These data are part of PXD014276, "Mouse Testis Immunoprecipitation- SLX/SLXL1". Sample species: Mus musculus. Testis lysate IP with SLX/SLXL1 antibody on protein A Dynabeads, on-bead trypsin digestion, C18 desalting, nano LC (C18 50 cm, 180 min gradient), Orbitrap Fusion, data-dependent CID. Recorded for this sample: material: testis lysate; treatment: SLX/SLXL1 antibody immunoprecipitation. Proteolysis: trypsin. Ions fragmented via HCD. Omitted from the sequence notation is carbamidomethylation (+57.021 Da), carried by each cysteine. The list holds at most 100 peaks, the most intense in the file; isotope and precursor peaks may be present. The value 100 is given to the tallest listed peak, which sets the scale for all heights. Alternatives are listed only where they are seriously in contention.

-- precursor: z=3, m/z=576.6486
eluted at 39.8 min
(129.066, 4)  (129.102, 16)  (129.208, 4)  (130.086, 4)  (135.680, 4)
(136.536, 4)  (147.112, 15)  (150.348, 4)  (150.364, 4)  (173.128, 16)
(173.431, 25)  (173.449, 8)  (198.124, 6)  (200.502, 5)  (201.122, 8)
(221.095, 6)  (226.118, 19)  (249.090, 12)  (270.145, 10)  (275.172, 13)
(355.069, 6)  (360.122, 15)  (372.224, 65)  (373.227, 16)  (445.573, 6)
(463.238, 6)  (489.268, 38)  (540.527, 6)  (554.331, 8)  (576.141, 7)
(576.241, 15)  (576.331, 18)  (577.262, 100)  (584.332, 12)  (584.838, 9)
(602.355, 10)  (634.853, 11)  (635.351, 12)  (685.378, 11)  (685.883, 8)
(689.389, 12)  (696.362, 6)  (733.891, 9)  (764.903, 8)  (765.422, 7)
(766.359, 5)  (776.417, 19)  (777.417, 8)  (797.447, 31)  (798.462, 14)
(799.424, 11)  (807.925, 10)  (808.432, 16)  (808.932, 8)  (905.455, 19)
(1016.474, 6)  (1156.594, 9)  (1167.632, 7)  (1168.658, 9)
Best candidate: ISSATTGGQKPNTLPQK (0.99)
Cleavages seen: 9 of 16 | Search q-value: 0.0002 | Species: Mus musculus
Ions assigned: 147.112 is y1 +K; 275.172 is y2 +Q; 372.224 is y3 +P; 797.447 is y7; 1167.632 is y11; 584.332 is y11++; 634.853 is y12++ +T; 685.378 is y13++ +T; 807.925 is y16++ +SSA; 201.122 is b2 +IS; 129.102 is y1-H2O; 130.086 is y1-NH3; 799.424 is y16-NH3++; 270.145 is b3-H2O; 173.128 is a2; 373.227 is y3 M+1; 584.838 is y11++ M+1; 635.351 is y12++ M+1; 685.883 is y13++ M+1; 808.432 is y16++ M+1; 808.932 is y16++ M+2